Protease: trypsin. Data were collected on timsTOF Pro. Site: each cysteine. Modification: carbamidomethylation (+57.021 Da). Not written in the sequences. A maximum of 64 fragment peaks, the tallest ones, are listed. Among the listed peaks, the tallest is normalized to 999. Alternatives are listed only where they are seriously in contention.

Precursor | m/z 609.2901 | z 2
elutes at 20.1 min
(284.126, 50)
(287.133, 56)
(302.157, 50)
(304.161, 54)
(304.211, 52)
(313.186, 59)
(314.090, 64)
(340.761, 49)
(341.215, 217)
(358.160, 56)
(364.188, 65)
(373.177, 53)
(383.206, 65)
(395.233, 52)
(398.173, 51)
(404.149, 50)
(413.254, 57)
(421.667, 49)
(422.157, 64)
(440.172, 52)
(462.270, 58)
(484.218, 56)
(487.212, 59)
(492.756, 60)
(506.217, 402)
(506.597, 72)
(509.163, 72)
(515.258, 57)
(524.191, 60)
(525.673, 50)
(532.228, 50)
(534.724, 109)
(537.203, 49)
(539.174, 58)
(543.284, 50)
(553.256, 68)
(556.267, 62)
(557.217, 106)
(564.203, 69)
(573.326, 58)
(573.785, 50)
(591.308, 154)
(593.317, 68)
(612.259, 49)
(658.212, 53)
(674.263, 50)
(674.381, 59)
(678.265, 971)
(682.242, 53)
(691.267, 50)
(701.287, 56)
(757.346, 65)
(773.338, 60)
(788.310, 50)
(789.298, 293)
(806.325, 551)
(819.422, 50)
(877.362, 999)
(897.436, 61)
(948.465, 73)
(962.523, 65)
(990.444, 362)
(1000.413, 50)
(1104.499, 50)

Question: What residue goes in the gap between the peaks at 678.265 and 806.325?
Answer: A gap of 128.060 fits glutamine (Q), residue mass 128.059.

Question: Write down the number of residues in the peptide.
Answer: 11 residues in total.

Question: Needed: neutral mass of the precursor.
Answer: 1216.566 Da, from (m/z − 1.00728) × 2.

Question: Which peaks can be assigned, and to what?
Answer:
m/z 304.161: y2 +ER
m/z 506.217: y4 +SD
m/z 678.265: y6 +GD
m/z 806.325: y7 +Q
m/z 877.362: y8 +A
m/z 990.444: y9 +L
m/z 1104.499: y10 +N
m/z 341.215: b3 +LNL
m/z 287.133: y2-NH3
m/z 788.310: y7-H2O
m/z 789.298: y7-NH3
m/z 487.212: y9-NH3²⁺
m/z 395.233: b4-NH3
m/z 313.186: int LAQ

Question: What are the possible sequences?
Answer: LNLAQGDSDER
Match probability: 0.99

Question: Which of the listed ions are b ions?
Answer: b3.

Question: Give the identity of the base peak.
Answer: m/z 877.362 represents y8, namely the last 8 residues (AQGDSDER), charge 1+.

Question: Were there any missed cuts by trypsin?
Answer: None.